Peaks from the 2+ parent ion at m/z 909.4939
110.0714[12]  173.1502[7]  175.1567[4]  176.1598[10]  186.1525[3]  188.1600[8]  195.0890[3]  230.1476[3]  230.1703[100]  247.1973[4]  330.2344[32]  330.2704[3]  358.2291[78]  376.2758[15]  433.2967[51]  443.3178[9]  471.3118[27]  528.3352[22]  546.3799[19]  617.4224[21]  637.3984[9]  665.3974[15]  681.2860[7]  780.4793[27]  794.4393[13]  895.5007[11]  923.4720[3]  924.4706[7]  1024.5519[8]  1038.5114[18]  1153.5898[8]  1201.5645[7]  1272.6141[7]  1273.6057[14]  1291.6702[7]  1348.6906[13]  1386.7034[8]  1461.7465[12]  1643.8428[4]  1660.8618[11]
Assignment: (+229.16)-QLGHEEDYALGK(+229.16) - 99%
Theoretical neutral mass: 1816.9725 Da
Matched intensity: 82%
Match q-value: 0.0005
Precursor neutral mass: 1816.973 Da
Order not fixed by the main ion series: none
Peak labels: 376.28 y1; 433.30 y2; 546.38 y3; 617.42 y4; 780.48 y5; 895.50 y6; 1024.55 y7; 1153.59 y8; 358.23 b1; 471.31 b2; 528.34 b3; 665.40 b4; 794.44 b5; 923.47 b6; 1038.51 b7; 1201.56 b8; 1272.61 b9; 1273.61 y9-NH3; 330.23 a1; 443.32 a2; 637.40 a4; 195.09 int GH; 110.07 imm(H); 230.17 intact tag

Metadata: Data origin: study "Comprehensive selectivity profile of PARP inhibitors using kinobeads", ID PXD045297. Organism(s): Homo sapiens. Recorded for this sample: material: lysate mix of HEK293, K-562, HepG2 cells and placenta; method: kinobeads pull-down, TMT labelled. The digestion used trypsin.